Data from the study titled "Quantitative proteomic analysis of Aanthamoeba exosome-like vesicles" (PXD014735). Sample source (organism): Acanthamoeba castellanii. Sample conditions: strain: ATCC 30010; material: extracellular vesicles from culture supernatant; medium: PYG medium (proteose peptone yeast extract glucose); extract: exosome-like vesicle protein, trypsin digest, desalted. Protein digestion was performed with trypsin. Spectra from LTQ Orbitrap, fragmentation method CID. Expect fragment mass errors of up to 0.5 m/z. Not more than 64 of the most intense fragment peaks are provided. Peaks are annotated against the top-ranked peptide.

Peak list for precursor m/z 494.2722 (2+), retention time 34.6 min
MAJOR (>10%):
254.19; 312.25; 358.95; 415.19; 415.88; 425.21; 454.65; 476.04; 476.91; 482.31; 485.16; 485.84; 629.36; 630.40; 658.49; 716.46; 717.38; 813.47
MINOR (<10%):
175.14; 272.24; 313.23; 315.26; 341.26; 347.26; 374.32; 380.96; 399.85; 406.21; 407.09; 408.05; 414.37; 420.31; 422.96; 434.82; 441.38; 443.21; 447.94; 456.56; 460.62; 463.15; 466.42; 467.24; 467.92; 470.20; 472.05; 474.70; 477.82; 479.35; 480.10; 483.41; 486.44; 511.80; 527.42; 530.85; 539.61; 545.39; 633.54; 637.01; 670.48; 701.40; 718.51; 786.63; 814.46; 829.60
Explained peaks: y1 +R 175.14; y2 +H 312.25; y3 +I 425.21; y4 +G 482.31; y5 +F 629.36; y6 +S 716.46; y6 2+ 358.95; y7 +L 829.60; y7 2+ 415.19; b3 +GTL 272.24; b8 813.47; b3-H2O 254.19; b4-H2O 341.26; b6-H2O 545.39; b7-H2O 658.49; precursor-H2O 2+ 485.16; y4 isotope 483.41; y5 isotope 630.40; y6 isotope 717.38; b8 isotope 814.46
Possible identities: {"GTLSFGIHR": "99%"}
Chemical formula: C44H70N14O12
Precursor mass error: +0.1 ppm
Matched intensity: 60%
Protein: Uncharacterized protein (ACA1_264630, L8H1A7)
Position in protein: 91-99
Protein's organism: Acanthamoeba castellanii
Observed mass: 986.530 Da
Order not fixed by the main ion series: G1-T2